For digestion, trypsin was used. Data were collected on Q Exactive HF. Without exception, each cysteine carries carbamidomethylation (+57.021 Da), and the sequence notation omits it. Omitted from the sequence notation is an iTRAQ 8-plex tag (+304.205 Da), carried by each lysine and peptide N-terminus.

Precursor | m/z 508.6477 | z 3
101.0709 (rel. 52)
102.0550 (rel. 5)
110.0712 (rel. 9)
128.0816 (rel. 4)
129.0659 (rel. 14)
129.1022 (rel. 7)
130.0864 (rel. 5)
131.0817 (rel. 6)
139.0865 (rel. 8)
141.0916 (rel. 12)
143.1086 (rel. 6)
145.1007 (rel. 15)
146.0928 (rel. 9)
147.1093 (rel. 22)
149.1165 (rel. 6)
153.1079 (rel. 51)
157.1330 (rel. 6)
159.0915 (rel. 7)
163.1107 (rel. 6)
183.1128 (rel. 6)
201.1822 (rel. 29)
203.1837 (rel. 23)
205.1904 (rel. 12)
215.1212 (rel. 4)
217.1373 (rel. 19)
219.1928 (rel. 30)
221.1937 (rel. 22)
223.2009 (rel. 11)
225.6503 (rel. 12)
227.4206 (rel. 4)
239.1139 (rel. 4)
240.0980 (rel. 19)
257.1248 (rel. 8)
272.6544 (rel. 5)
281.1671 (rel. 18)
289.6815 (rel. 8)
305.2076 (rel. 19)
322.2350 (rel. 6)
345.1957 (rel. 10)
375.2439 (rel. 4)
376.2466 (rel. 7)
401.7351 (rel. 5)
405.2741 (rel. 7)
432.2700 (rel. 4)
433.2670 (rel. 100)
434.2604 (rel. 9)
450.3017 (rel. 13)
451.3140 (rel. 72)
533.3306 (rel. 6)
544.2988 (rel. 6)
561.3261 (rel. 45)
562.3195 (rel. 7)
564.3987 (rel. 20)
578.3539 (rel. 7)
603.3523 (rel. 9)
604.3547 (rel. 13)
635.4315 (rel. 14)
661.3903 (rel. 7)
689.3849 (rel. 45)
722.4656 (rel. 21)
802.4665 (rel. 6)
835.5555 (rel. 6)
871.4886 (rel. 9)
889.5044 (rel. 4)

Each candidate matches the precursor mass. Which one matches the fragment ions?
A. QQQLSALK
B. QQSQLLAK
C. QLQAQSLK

A, namely QQQLSALK. Looking at matched b and y ions, we get 10 for A, 5 for B and 3 for C.

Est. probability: 0.99
Matched peaks: immonium Q = 101.0709; a_1 = 405.2741; b_1 = 433.2670; y_1 = 451.3140; a_2 = 533.3306; b_2-17 = 544.2988; b_2 = 561.3261; y_2 = 564.3987; y_3 = 635.4315; a_3 = 661.3903; b_3 = 689.3849; y_4 = 722.4656; b_4 = 802.4665; y_5 = 835.5555; b_5-18 = 871.4886; b_5 = 889.5044